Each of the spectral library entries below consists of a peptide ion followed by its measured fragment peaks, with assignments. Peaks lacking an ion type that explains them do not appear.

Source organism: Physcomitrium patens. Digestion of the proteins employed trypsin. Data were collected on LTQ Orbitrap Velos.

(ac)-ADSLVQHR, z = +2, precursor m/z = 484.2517
<pre>
x=175.119 y=6 = y1
x=229.081 y=7 = b2
x=270.159 y=2 = y4(2+)
x=288.118 y=4 = a3
x=295.150 y=3 = y2-17
x=298.103 y=16 = b3-18
x=312.178 y=9 = y2
x=316.114 y=12 = b3
x=326.697 y=3 = y5(2+)
x=361.208 y=1 = y6-18(2+)
x=365.194 y=1 = int(VQH)
x=370.214 y=8 = y6(2+)
x=411.187 y=10 = b4-18
x=423.209 y=3 = y3-17
x=427.727 y=5 = y7(2+)
x=429.197 y=6 = b4
x=440.236 y=38 = y3
x=475.248 y=2 = p-18(2+)
x=522.279 y=7 = y4-17
x=528.269 y=1 = b5
x=539.304 y=100 = y4
x=652.389 y=44 = y5
x=739.419 y=52 = y6
x=854.446 y=50 = y7
</pre>
Posterior probability: 99%

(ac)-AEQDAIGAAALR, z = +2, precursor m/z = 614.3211
<pre>
x=175.119 y=8 = y1
x=355.124 y=10 = int(EQD-18)
x=373.137 y=9 = int(EQD)
x=430.277 y=6 = y4
x=486.183 y=34 = b4
x=558.336 y=100 = y6
x=671.419 y=64 = y7
x=742.456 y=45 = y8
x=798.357 y=15 = b8
x=857.483 y=72 = y9
x=869.393 y=6 = b9
x=968.518 y=21 = y10-17
x=985.541 y=33 = y10
</pre>
Posterior probability: 99%

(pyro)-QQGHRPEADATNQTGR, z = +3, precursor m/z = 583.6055
<pre>
x=240.098 y=1 = b2
x=333.187 y=3 = y3
x=413.166 y=1 = int(PEAD)
x=434.176 y=3 = b4
x=444.209 y=5 = b8(2+)
x=461.246 y=8 = y4
x=575.289 y=23 = y5
x=580.271 y=3 = y11(2+)
x=590.279 y=7 = b5
x=644.791 y=2 = b12(2+)
x=676.336 y=22 = y6
x=747.374 y=17 = y7
x=788.376 y=4 = a7
x=816.374 y=12 = b7
x=862.407 y=13 = y8
x=887.413 y=6 = b8
x=933.438 y=10 = y9
x=985.411 y=3 = b9-17
x=1002.438 y=66 = b9
x=1073.475 y=32 = b10
x=1174.518 y=5 = b11
x=1315.634 y=22 = y12
x=1452.688 y=7 = y13
x=1509.715 y=23 = y14
x=1748.815 y=100 = p
</pre>
Posterior probability: 99%

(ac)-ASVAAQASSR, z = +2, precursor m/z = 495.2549
<pre>
x=201.087 y=2 = b2
x=272.159 y=2 = a3
x=282.145 y=6 = b3-18
x=300.155 y=7 = b3
x=349.183 y=2 = y3
x=371.192 y=5 = b4
x=420.220 y=7 = y4
x=486.248 y=1 = p-18(2+)
x=531.250 y=2 = y5-17
x=548.279 y=15 = y5
x=619.315 y=47 = y6
x=641.325 y=1 = b7
x=690.353 y=100 = y7
x=789.420 y=9 = y8
x=876.452 y=5 = y9
</pre>
Posterior probability: 99%